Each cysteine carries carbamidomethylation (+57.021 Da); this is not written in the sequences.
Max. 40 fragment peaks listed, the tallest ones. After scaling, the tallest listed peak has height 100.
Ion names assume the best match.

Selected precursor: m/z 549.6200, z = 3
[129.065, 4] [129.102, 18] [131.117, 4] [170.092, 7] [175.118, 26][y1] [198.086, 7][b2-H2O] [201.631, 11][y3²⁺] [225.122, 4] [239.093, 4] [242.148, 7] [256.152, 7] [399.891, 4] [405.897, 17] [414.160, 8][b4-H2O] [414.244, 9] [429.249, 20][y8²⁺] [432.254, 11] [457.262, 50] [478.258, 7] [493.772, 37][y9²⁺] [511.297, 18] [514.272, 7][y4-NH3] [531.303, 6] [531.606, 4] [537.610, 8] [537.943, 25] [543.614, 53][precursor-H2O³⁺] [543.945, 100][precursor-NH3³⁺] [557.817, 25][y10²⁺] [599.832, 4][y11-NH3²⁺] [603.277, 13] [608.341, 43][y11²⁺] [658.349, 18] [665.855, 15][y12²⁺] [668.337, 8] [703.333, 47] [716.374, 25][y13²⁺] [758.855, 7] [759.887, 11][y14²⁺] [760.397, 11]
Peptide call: QSTDTKEAAAIEARR (strong, 90%)
Modified residues: none
Calculated monoisotopic mass: 1645.8384 Da
Precursor mass error: -0.1 ppm
Backbone bonds with an ion: 9 of 14
Protein: RIB43A-like with coiled-coils protein 1 (RIBC1, Q8N443)
Protein positions: 6-20
Neutral mass: 1645.838 Da

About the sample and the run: The sample comes from Homo sapiens. Digestion protease: trypsin. Note that fragmentation was by HCD.